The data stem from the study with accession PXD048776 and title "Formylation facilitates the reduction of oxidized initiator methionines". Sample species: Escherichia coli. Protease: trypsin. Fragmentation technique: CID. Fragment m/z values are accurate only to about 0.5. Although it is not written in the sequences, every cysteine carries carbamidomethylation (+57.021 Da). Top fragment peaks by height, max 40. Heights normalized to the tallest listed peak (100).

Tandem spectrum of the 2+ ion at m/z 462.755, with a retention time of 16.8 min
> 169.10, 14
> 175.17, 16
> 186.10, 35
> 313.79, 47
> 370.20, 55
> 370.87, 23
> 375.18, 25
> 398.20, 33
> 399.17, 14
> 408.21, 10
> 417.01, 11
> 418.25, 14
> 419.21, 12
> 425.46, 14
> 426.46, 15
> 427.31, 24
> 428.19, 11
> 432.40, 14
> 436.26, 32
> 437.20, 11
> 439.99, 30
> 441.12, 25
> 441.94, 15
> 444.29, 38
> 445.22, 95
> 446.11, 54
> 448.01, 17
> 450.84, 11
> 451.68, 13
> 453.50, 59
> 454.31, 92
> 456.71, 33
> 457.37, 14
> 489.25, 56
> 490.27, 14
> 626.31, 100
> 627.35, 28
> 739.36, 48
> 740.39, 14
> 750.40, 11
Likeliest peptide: GQIHNTVR
Chance of being right: 0.99
Modifications: none | Formula: C38H65N15O12 | Monoisotopic mass: 923.4937 Da | Matched intensity: 49% | Backbone bonds with an ion: 5 of 7 | From protein: Pyrimidine/purine nucleotide 5'-monophosphate nucleosidase (ppnN, P0ADS0) | Position in protein: 109-116
Matched peaks: 626.31: y5, 453.50: prec-H2O^2+, 489.25: y4, 370.20: y6^2+, 739.36: y6, 313.79: y5^2+, 186.10: b2, 436.26: b4, 627.35: y5 M+1, 375.18: y3, 175.17: y1, 740.39: y6 M+1, 418.25: b4-H2O, 490.27: y4 M+1, 169.10: b2-NH3, 750.40: b7, 437.20: b4 M+1, 408.21: a4